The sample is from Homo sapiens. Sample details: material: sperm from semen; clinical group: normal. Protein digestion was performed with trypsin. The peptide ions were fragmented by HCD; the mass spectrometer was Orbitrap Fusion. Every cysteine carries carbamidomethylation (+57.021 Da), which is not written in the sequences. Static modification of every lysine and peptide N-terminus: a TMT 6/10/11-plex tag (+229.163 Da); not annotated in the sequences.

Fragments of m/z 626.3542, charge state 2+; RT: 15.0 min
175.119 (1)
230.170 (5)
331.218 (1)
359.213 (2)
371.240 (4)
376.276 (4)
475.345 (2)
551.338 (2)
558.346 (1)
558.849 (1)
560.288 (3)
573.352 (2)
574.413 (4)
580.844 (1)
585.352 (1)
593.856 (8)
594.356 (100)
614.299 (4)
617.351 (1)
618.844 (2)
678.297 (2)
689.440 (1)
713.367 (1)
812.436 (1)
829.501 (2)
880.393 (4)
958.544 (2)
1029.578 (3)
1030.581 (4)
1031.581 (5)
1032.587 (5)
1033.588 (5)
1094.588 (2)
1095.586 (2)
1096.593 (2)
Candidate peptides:
* EGM[Oxidation]DVVK (fairly high)
Modifications: oxidation on M3; Molecular formula: C48[13C]8H96N10[15N]2O17S; Monoisotopic mass: 1250.6946 Da; Explained intensity: 69%; Bonds covered: 5 of 6; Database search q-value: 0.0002; Source protein: Peptidyl-prolyl cis-trans isomerase F, mitochondrial (PPIF, P30405); Protein's organism: Homo sapiens; Order taken from the database: G2-M3
Annotation:
y1 +K	376.276
y2 +V	475.345
y3 +V	574.413
y4 +D	689.440
b1 +E	359.213
b4 +GM[Oxidation]D	678.297
y6-CH4SO	829.501
b4-CH4SO	614.299
b5-CH4SO	713.367
b6-CH4SO	812.436
a1	331.218
parent-CH4SO^2+	594.356
parent-H2O^2+	617.351
intact tag	230.170